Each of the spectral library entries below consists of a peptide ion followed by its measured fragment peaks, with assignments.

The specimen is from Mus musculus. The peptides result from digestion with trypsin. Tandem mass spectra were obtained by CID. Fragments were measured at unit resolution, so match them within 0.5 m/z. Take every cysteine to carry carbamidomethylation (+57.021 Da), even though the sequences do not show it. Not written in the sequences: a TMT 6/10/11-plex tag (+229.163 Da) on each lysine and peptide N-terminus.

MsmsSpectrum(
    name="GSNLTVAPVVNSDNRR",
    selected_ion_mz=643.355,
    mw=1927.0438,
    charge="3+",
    MZ=[223.27, 334.07, 342.74, 351.45, 392.29, 401.45, 430.84, 436.81, 445.23, 488.33, 511.88, 520.34, 529.04, 555.64, 564.17, 564.81, 591.15, 599.36, 601.24, 608.43, 612.34, 613.69, 614.93, 622.38, 627.52, 628.68, 629.48, 631.22, 633.49, 634.89, 637.77, 664.35, 684.14, 685.24, 702.21, 703.40, 720.89, 744.21, 745.14, 761.17, 764.45, 765.48, 783.37, 793.00, 801.21, 802.37, 842.15, 843.15, 844.32, 849.97, 872.32, 873.39, 877.74, 885.96, 887.04, 888.21, 1038.41, 1039.28, 1040.24, 1041.00, 1056.35, 1069.26, 1483.53, 1484.58],
    intensity=[426, 90, 223, 55, 243, 62, 50, 70, 61, 152, 53, 131, 526, 73, 95, 75, 284, 45, 146, 231, 60, 99, 55, 747, 47, 241, 106, 115, 73, 73, 1000, 56, 226, 111, 238, 91, 129, 150, 59, 69, 53, 47, 55, 82, 258, 146, 48, 101, 46, 110, 470, 235, 472, 674, 1000, 89, 56, 213, 120, 54, 64, 50, 124, 182],
    label=["y3++", "", "", "", "", "", "", "", "y3", "", "", "", "y9++", "", "y10++", "", "", "", "b4", "", "", "y11++", "", "", "", "", "", "", "", "", "", "y12++", "", "", "b5", "b5 isotope", "y13++", "y6-NH3", "y6-NH3 isotope", "y6", "", "", "b6-H2O", "", "b6", "b6 isotope", "", "", "", "", "b7", "b7 isotope", "b15++", "", "", "", "y9-H2O", "", "", "", "y9", "", "b13", ""]
)
Assignment confidence: high

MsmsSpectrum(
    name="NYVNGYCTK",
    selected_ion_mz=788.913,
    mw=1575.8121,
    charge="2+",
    MZ=[230.17, 344.28, 376.32, 477.29, 479.35, 507.23, 578.30, 587.50, 606.30, 606.96, 637.32, 674.39, 688.35, 709.49, 712.38, 715.73, 720.29, 723.85, 728.25, 735.61, 736.59, 739.80, 743.43, 749.08, 752.70, 753.43, 754.36, 756.73, 758.39, 762.26, 764.42, 766.08, 767.01, 767.91, 770.43, 771.32, 773.16, 775.55, 777.32, 780.24, 781.52, 800.29, 828.84, 857.35, 858.11, 912.32, 940.47, 971.49, 1070.44, 1071.44, 1081.07, 1100.45, 1104.32, 1201.57, 1219.35, 1233.73, 1330.13, 1347.80, 1418.59, 1419.61, 1420.66, 1421.67, 1422.61, 1423.36],
    intensity=[30, 102, 96, 51, 125, 208, 44, 52, 254, 26, 129, 26, 35, 44, 29, 34, 130, 22, 30, 62, 32, 44, 62, 36, 53, 41, 36, 85, 39, 33, 102, 23, 140, 25, 28, 114, 50, 72, 81, 1000, 23, 37, 30, 137, 22, 27, 122, 408, 157, 43, 21, 74, 23, 68, 25, 112, 27, 100, 108, 135, 107, 104, 119, 31],
    label=["", "b1", "y1", "y2", "a2", "b2", "a3", "", "b3", "", "y3", "", "", "", "", "", "b4", "", "", "", "", "", "", "", "", "", "", "", "", "", "", "", "", "", "", "", "", "", "b5", "prec-H2O++", "", "y4", "", "y5", "", "", "b6", "y6", "y7", "y7 isotope", "", "b7", "", "b8", "", "y8", "", "", "", "", "", "", "", ""]
)
Assignment confidence: high

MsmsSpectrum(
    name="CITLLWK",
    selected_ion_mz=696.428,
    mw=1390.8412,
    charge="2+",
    MZ=[230.11, 362.16, 376.18, 390.12, 417.52, 475.20, 503.17, 519.52, 562.26, 576.29, 582.82, 586.06, 604.13, 605.65, 639.45, 641.59, 642.43, 643.75, 650.75, 661.27, 662.01, 664.39, 668.14, 670.43, 673.15, 674.22, 675.22, 676.07, 678.37, 680.39, 681.48, 682.47, 684.23, 685.54, 687.20, 689.21, 690.26, 699.23, 717.19, 736.11, 738.93, 741.14, 748.70, 750.10, 788.28, 802.24, 806.86, 830.21, 831.31, 833.49, 856.23, 889.42, 918.29, 974.71, 975.39, 1002.37, 1003.44, 1016.30, 1162.40, 1233.40, 1234.47, 1235.43, 1236.43, 1237.55],
    intensity=[196, 124, 594, 486, 179, 272, 336, 119, 984, 133, 103, 84, 454, 122, 110, 91, 97, 122, 139, 156, 100, 142, 83, 116, 99, 299, 672, 129, 218, 146, 168, 131, 284, 83, 529, 146, 386, 128, 600, 85, 90, 93, 92, 176, 358, 84, 296, 1000, 204, 87, 210, 871, 116, 122, 139, 393, 90, 264, 214, 202, 421, 182, 213, 305],
    label=["", "a1", "y1", "b1", "", "a2", "b2", "", "y2", "a3", "", "b3-H2O", "b3", "", "", "", "", "", "", "", "", "", "", "", "", "", "y3", "y3 isotope", "", "", "", "", "", "", "prec-H2O++", "", "", "b4-H2O", "b4", "", "", "", "", "", "y4", "", "", "b5", "b5 isotope", "", "", "y5", "", "", "", "y6", "y6 isotope", "b6", "", "", "", "", "", ""]
)
Assignment confidence: high

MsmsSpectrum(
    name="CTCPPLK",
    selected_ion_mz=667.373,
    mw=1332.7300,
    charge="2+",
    MZ=[230.30, 341.11, 362.17, 376.31, 390.25, 429.09, 463.26, 466.34, 489.51, 491.23, 522.68, 542.12, 560.29, 562.40, 571.24, 573.27, 580.29, 586.49, 588.61, 589.78, 603.25, 604.25, 607.18, 613.08, 620.12, 621.82, 623.20, 624.34, 625.39, 628.85, 632.23, 633.24, 634.77, 636.84, 640.98, 645.57, 647.15, 649.19, 650.10, 651.34, 653.57, 654.76, 658.54, 661.25, 683.39, 684.56, 730.46, 748.40, 767.41, 775.31, 799.22, 841.45, 843.59, 930.35, 944.43, 945.57, 958.36, 959.49, 1104.53, 1175.45, 1176.47, 1177.42, 1178.42, 1179.68],
    intensity=[93, 37, 69, 273, 189, 164, 44, 36, 47, 155, 48, 35, 96, 38, 36, 61, 42, 185, 43, 48, 53, 31, 101, 156, 36, 108, 154, 32, 57, 104, 92, 56, 1000, 42, 99, 249, 96, 91, 48, 708, 33, 230, 505, 130, 882, 97, 52, 73, 42, 44, 41, 41, 211, 44, 268, 41, 157, 61, 130, 129, 241, 89, 175, 172],
    label=["", "", "a1", "y1", "b1", "", "a2", "", "y2", "b2", "", "", "", "", "", "", "", "y3", "", "", "", "", "", "", "", "", "a3", "", "", "", "", "", "", "", "", "", "", "", "", "b3", "", "", "prec-H2O++", "", "y4", "y4 isotope", "b4-H2O", "b4", "", "", "", "", "y5", "", "y6", "y6 isotope", "b6", "b6 isotope", "", "", "", "", "", ""]
)
Assignment confidence: high

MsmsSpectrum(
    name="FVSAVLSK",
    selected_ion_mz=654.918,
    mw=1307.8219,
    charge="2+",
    MZ=[230.16, 349.20, 376.20, 377.17, 458.45, 459.23, 463.16, 475.08, 476.19, 523.16, 542.18, 563.14, 571.00, 572.07, 572.78, 576.15, 577.38, 584.70, 606.05, 607.04, 612.80, 615.95, 619.68, 627.23, 628.38, 629.36, 633.79, 637.44, 639.33, 642.63, 643.57, 645.81, 648.55, 675.18, 678.37, 693.84, 705.09, 706.07, 733.18, 734.19, 736.22, 746.21, 750.22, 787.11, 788.12, 794.17, 818.22, 819.21, 820.12, 833.31, 846.37, 894.65, 917.23, 918.20, 932.29, 933.31, 1044.23, 1045.36, 1079.41, 1150.35, 1151.41, 1152.38, 1153.35, 1154.52],
    intensity=[214, 146, 376, 529, 114, 283, 812, 236, 636, 409, 230, 281, 138, 378, 377, 792, 193, 122, 318, 233, 134, 182, 279, 138, 218, 272, 1000, 143, 153, 106, 117, 457, 390, 321, 230, 226, 362, 239, 612, 105, 130, 317, 190, 167, 146, 126, 314, 268, 103, 782, 411, 118, 110, 128, 542, 231, 124, 156, 218, 174, 292, 133, 294, 243],
    label=["", "a1", "y1", "b1", "", "", "y2", "", "b2", "", "", "b3", "", "", "", "y3", "", "", "", "", "", "", "", "", "", "", "", "", "", "", "", "prec-H2O++", "", "y4", "", "", "", "", "b5", "b5 isotope", "", "y5", "", "", "", "", "", "", "", "y6", "b6", "", "", "", "y7", "", "", "", "", "", "", "", "", ""]
)
Assignment confidence: high